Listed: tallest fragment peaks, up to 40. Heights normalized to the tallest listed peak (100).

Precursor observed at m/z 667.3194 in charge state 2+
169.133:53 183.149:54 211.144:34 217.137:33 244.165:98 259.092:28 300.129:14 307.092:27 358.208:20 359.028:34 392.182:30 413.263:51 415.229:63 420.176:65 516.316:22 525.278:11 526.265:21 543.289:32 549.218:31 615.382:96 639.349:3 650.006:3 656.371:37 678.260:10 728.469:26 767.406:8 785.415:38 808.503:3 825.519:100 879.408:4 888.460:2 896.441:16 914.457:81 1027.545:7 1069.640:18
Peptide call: [Formyl]-DYIEELQGNPK
Assignment confidence: highly likely
Modifications: formylation on the N-terminus
Elemental formula: C58H88N14O22
Intensity explained: 54%
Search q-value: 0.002
Fragment annotation:
m/z 244.165: y2
m/z 358.208: y3
m/z 415.229: y4
m/z 543.289: y5
m/z 656.371: y6
m/z 785.415: y7
m/z 914.457: y8
m/z 1027.545: y9
m/z 307.092: b2
m/z 420.176: b3
m/z 549.218: b4
m/z 678.260: b5
m/z 526.265: y5-NH3
m/z 639.349: y6-NH3
m/z 767.406: y7-H2O
m/z 896.441: y8-H2O
m/z 392.182: a3
m/z 259.092: internal EE
m/z 300.129: internal QGN

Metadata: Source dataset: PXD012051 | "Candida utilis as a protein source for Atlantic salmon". Sample species: Salmo salar. Peptides were generated by digestion with trypsin. The instrument in this experiment was Q Exactive.